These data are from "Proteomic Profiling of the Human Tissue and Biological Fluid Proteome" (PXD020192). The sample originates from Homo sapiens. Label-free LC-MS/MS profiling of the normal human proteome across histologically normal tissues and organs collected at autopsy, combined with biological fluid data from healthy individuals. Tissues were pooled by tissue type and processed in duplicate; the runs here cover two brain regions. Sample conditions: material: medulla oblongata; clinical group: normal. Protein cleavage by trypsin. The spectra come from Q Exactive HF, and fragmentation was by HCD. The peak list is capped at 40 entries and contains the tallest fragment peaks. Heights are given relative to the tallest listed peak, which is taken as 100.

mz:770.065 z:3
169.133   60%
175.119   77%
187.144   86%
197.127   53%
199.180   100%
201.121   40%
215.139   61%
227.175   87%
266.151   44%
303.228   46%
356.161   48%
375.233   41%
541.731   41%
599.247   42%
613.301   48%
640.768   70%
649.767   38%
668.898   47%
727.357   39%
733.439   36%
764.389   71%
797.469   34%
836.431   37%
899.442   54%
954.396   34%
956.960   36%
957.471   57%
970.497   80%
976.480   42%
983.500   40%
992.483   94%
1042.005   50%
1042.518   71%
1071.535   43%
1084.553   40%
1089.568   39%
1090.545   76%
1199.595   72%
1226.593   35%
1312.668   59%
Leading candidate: KPVADC(+57.02)VISIPSFFTDAERR (prob. 90%)
Modified residues: carbamidomethylation on C6; Calculated monoisotopic mass: 2307.1682 Da; Explained intensity: 31%; Backbone bonds with an ion: 9 of 19; Precursor neutral mass: 2307.173 Da
Annotation: 175.119 is y1; 266.151 is y4 2+; 613.301 is y10 2+; 899.442 is y15 2+; 956.960 is y16 2+; 992.483 is y17 2+; 1042.005 is y18 2+; 1090.545 is y19 2+; 727.357 is y19 3+; 970.497 is b9; 764.389 is precursor-NH3 3+